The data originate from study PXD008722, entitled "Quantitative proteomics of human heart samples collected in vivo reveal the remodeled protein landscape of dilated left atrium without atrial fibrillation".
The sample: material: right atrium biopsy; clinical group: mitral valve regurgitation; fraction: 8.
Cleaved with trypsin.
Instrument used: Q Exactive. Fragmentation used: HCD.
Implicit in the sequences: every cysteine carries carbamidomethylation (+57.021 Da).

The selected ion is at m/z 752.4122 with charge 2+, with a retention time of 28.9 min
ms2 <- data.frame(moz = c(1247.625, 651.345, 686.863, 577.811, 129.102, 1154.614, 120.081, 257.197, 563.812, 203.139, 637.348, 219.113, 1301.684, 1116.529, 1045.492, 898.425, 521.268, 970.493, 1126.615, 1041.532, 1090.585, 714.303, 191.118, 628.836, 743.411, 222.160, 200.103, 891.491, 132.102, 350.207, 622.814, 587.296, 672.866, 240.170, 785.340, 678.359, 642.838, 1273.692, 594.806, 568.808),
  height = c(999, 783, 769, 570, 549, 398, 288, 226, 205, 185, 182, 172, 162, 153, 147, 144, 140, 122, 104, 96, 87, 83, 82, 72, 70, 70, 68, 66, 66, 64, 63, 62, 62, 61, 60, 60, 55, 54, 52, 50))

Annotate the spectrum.
y1+	132.102
y2+	203.139
y3+	350.207
y11+	1247.625
b2+	257.197
b8+	970.493
b9+	1041.532
b9++	521.268
b10+	1154.614
b10++	577.811
b11+	1301.684
b11++	651.345
b12++	686.863
b2-NH3+	240.170
b10-H2O++	568.808
b11-NH3++	642.838
a10+	1126.615
a11+	1273.692
precursor-H2O++	743.411
int. FA-CO	191.118
int. FA	219.113
int. PERSED	714.303
imm(F)	120.081

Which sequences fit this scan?
  KKPERSEDALFAL (confidence 99%)

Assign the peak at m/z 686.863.
The signal at m/z 686.863 corresponds to b12++, namely the first 12 residues (KKPERSEDALFA), charge 2+.

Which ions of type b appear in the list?
b2, b8, b9, b10, b11 and b12.

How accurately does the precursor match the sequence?
The expected m/z is 752.4119, making the error +0.4 ppm.